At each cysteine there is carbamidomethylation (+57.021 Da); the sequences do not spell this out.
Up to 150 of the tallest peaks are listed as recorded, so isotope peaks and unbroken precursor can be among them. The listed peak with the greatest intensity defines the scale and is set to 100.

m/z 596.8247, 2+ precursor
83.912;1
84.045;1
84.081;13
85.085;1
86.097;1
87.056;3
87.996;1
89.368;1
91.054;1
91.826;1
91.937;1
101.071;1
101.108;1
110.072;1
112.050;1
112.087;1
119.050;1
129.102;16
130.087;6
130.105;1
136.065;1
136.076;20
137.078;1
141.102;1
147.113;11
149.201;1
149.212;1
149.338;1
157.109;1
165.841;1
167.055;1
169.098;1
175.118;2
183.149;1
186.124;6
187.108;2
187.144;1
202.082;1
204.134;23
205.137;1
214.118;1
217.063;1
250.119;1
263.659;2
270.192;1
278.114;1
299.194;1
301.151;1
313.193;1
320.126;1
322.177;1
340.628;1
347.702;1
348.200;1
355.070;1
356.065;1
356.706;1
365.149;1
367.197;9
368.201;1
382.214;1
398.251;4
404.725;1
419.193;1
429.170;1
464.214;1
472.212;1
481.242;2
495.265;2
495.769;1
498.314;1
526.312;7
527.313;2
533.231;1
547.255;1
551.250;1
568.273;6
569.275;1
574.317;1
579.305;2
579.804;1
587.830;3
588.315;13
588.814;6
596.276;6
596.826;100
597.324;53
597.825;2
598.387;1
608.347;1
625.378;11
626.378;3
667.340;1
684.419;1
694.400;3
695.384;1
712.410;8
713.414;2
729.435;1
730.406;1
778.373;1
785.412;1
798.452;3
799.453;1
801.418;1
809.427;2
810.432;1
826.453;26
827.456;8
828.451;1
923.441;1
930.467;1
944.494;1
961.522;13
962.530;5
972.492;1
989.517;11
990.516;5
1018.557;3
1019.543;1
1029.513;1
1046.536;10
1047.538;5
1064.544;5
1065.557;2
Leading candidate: RLQQVSNYGK 0.99
Chemical formula: C51H85N17O16; Explained intensity: 88%; Backbone bonds with an ion: 8 of 9; Protein: prolyl oligopeptidase (pep, D8DUI0); Taxon: Segatella baroniae; Precursor neutral mass: 1191.635 Da; Stretches of unproven order: R1-L2
What each peak is:
imm. Q-NH3 84.045
imm. K-NH3 84.081
imm. K-NH3 isotope 85.085
imm. L/I 86.097
imm. N 87.056
imm. Q 101.071
imm. K 101.108
imm. R-NH3 112.087
y(1)-H2O 129.102
y(1)-NH3 130.087
y(1)-H2O isotope 130.105
imm. Y 136.076
imm. Y isotope 137.078
y(1) 147.113
y(2)-H2O 186.124
y(2)-NH3 187.108
internal SN 202.082
y(2) 204.134
y(2) isotope 205.137
internal NY-CO 250.119
b(2) 270.192
internal NY 278.114
internal VSN 301.151
b(5) 2+ 313.193
b(6)-H2O 2+ 347.702
b(6)-H2O 2+ isotope 348.200
b(6) 2+ 356.706
y(3) 367.197
y(3) isotope 368.201
b(3) 398.251
b(7)-H2O 2+ 404.725
y(4)-NH3 464.214
y(4) 481.242
b(8) 2+ 495.265
b(8) 2+ isotope 495.769
a(4) 498.314
b(4) 526.312
b(4) isotope 527.313
y(5)-NH3 551.250
y(5) 568.273
y(5) isotope 569.275
precursor-NH3 2+ 588.315
precursor-NH3 2+ isotope 588.814
precursor 2+ 596.826
precursor 2+ isotope 597.324
precursor 2+ 2nd isotope 597.825
b(5)-NH3 608.347
b(5) 625.378
b(5) isotope 626.378
y(6) 667.340
a(6) 684.419
b(6)-H2O 694.400
b(6)-NH3 695.384
b(6) 712.410
b(6) isotope 713.414
y(7)-NH3 778.373
b(7)-NH3 809.427
b(7)-NH3 isotope 810.432
b(7) 826.453
b(7) isotope 827.456
b(7) 2nd isotope 828.451
a(8) 961.522
a(8) isotope 962.530
b(8)-NH3 972.492
b(8) 989.517
b(8) isotope 990.516
b(9)-NH3 1029.513
b(9) 1046.536
b(9) isotope 1047.538

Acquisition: organism=Segatella baroniae B14. Recorded for this sample: strain: B14; material: cells; medium: M2-B. Protease for the digest: trypsin. Instrument: Q Exactive HF (fragmentation by HCD).